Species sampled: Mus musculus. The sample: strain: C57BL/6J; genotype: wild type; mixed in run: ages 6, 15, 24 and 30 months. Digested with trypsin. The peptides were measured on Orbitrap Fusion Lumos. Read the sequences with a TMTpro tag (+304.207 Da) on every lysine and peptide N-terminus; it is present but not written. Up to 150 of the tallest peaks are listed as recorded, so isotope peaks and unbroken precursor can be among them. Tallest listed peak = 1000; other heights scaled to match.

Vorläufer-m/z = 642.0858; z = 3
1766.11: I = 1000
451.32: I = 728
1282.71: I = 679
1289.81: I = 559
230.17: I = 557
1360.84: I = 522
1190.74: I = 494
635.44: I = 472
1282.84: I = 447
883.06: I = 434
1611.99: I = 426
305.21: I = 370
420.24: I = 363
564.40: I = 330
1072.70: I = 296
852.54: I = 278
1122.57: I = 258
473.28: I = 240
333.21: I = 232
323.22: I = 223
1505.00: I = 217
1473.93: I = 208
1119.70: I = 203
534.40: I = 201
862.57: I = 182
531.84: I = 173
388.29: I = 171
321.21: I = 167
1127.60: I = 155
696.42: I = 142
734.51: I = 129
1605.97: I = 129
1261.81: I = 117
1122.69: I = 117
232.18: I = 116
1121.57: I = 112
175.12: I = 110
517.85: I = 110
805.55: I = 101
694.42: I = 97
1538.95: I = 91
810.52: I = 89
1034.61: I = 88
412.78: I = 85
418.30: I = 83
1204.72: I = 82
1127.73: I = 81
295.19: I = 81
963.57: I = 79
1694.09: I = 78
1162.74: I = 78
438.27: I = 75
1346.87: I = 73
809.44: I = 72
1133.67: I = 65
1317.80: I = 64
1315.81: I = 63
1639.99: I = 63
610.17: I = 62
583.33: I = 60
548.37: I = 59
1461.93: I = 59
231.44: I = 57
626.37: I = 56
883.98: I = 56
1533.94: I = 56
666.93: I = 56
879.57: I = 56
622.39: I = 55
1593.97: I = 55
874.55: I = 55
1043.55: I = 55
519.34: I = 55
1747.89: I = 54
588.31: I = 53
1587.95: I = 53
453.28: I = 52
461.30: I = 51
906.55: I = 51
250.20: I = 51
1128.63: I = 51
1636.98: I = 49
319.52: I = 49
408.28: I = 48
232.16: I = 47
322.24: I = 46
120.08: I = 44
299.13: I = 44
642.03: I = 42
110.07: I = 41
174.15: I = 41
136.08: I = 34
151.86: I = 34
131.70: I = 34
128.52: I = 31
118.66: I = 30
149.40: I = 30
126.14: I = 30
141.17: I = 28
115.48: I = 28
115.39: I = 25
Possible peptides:
1. DKPLGAVALK (0.99)
PTMs: only the fixed ones
Formula: C70[13C]21H157N15[15N]6O22
Theoretical neutral mass: 1923.2339 Da
Error: +0.9 ppm
Intensity explained: 39%
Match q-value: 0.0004
Source protein: Maltose/maltodextrin-binding periplasmic protein (malE, P0AEX9)
Position in protein: 322-331
Stretches of unproven order: P3-L4
Labelled peaks: 451.32 = y1, 564.40 = y2, 635.44 = y3, 734.51 = y4, 805.55 = y5, 862.57 = y6, 1072.70 = y8, 1505.00 = y9, 420.24 = b1, 852.54 = b2, 531.84 = b4++, 1119.70 = b5, 1190.74 = b6, 1289.81 = b7, 1360.84 = b8, 1473.93 = b9, 1162.74 = a6, 1261.81 = a7, 438.27 = int. PLGAV, 305.21 = tag ion